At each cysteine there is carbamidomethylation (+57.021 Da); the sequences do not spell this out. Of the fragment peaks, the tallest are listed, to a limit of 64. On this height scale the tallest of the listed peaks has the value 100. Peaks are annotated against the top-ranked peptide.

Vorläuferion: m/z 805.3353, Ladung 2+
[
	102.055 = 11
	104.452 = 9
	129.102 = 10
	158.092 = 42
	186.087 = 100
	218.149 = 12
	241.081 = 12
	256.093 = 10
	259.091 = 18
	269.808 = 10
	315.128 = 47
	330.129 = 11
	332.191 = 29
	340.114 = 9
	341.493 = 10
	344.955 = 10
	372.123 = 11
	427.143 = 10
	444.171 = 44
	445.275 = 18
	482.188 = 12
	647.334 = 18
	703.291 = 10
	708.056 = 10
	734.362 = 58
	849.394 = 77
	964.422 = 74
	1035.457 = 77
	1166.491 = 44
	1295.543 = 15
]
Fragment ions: 218.149 = y2 | 332.191 = y3 | 445.275 = y4 | 647.334 = y6 | 734.362 = y7 | 849.394 = y8 | 964.422 = y9 | 1035.457 = y10 | 1166.491 = y11 | 1295.543 = y12 | 186.087 = b2 | 315.128 = b3 | 444.171 = b4 | 129.102 = y1-H2O | 427.143 = b4-NH3 | 158.092 = a2 | 241.081 = internal-EE-H2O | 259.091 = internal-EE | 330.129 = internal-AEE | 102.055 = imm(E)
Leading candidate: NAEEMADN(+0.98)SSDLNAK, 0.99
Modifications: deamidation on N8; Chemical formula: C62H100N18O30S; Error: -0.8 ppm; Intensity explained: 88%; Backbone bonds with an ion: 11 of 14; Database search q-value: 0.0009; Precursor neutral mass: 1608.656 Da

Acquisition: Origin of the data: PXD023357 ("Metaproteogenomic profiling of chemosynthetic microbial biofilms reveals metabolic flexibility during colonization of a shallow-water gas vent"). Enzymatic digestion was performed using trypsin.